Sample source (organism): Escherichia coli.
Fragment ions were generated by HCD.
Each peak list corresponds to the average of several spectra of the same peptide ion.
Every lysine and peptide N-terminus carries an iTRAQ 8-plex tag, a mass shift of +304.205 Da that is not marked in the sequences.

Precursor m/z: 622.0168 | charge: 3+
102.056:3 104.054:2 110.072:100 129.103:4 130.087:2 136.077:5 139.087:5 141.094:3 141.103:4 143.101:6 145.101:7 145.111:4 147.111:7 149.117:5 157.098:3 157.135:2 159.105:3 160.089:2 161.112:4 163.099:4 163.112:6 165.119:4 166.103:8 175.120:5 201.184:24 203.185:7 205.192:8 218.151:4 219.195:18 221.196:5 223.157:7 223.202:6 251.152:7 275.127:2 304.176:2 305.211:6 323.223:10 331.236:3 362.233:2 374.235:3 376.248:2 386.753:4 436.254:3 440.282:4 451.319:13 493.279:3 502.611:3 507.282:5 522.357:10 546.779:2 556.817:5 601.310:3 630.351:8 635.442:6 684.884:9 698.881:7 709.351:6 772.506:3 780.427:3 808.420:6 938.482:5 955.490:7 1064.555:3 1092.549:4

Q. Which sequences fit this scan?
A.
- MGSEVFHHLAK | 0.99

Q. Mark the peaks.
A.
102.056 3 immonium E
104.054 2 immonium M
110.072 100 immonium H
129.103 4 ?
130.087 2 ?
136.077 5 ?
139.087 5 ?
141.094 3 ?
141.103 4 ?
143.101 6 ?
145.101 7 ?
145.111 4 ?
147.111 7 ?
149.117 5 ?
157.098 3 ?
157.135 2 ?
159.105 3 ?
160.089 2 ?
161.112 4 ?
163.099 4 ?
163.112 6 ?
165.119 4 ?
166.103 8 ?
175.120 5 ?
201.184 24 ?
203.185 7 ?
205.192 8 ?
218.151 4 ?
219.195 18 ?
221.196 5 ?
223.157 7 ?
223.202 6 ?
251.152 7 ?
275.127 2 ?
304.176 2 ?
305.211 6 cleaved tag
323.223 10 ?
331.236 3 ?
362.233 2 ?
374.235 3 ?
376.248 2 ?
386.753 4 y4 2+
436.254 3 b1
440.282 4 ?
451.319 13 y1
493.279 3 b2
502.611 3 ?
507.282 5 ?
522.357 10 y2
546.779 2 b7 2+
556.817 5 ?
601.310 3 ?
630.351 8 ?
635.442 6 y3
684.884 9 ?
698.881 7 ?
709.351 6 b4
772.506 3 y4
780.427 3 a5
808.420 6 b5
938.482 5 ?
955.490 7 b6
1064.555 3 a7
1092.549 4 b7

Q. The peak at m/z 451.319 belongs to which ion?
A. It is y1 at m/z 451.319: the last residue (K), charge 1+.